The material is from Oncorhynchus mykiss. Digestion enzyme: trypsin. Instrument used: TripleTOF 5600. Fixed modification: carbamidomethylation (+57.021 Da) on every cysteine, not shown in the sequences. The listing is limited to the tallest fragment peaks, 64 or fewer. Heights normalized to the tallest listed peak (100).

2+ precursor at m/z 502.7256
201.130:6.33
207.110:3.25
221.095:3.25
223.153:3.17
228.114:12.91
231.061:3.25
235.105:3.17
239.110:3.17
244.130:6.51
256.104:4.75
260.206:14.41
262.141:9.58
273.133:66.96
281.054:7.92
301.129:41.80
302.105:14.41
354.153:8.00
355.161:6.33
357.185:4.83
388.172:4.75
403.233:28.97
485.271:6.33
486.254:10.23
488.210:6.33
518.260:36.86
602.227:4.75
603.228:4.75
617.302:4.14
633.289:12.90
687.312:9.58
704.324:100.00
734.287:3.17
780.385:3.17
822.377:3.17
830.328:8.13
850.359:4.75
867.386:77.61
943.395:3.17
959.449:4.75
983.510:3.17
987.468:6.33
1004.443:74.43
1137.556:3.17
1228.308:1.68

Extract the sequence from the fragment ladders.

The precursor is at m/z 502.7256, its charge is 2+, and its neutral mass is 1003.437 Da.

y ladder (C-terminus first), start = water + proton (19.018):
y ion 403.233: +384.215 = a stretch of undetermined residues
y ion 518.260: +115.027 = D
y ion 633.289: +115.029 = D
y ion 704.324: +71.035 = A
y ion 867.386: +163.062 = Y
Taking the last y ion from MH+ leaves 137.06 = H

b series, read from the N-terminus, starting from a proton (1.007):
b2 301.129: +300.122 = a gap that fits H + Y, or N + W (order open)
b ion 602.227: +301.098 = a gap that fits D + W (order open)
b ion 830.328: +228.101 = a gap that fits D + L/I, or E + V, or M + P, or N + N (order open)
Delta (MH+ - H2O - last b): 156.11 = R

What the steps support is HYADD<gap 228.101>R; they leave the rest open.

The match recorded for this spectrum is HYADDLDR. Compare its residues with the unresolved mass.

228.101: LD, 228.111 by calculation
Whole peptide: calculated 1003.436 Da, measured 1003.437.

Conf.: 99%
Annotated peaks: 403.233 is y3 +LDR | 518.260 is y4 +D | 633.289 is y5 +D | 704.324 is y6 +A | 867.386 is y7 +Y | 301.129 is b2 +HY | 602.227 is b5 +ADD | 830.328 is b7 +LD | 850.359 is y7-NH3 | 354.153 is b3-H2O | 273.133 is a2 | 1004.443 is parent | 231.061 is internal-DD